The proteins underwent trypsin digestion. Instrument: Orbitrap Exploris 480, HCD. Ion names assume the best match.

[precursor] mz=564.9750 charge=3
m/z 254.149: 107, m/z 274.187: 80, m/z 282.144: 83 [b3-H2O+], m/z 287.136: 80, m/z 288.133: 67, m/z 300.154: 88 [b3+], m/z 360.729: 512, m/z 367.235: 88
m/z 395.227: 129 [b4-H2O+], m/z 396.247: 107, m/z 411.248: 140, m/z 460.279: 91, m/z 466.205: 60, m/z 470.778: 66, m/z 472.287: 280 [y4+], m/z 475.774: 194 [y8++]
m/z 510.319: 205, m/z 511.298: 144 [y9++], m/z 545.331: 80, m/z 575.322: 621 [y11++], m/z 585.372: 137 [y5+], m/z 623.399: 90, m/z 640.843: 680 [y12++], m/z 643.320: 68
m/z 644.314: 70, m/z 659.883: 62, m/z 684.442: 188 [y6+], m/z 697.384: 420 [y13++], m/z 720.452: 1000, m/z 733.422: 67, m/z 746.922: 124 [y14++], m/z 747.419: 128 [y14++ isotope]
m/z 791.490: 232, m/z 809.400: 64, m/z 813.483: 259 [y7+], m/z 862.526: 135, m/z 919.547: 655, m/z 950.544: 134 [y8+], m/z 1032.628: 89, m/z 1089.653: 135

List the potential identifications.
EAVLMGAAHEVLPLSR
How sure: very strong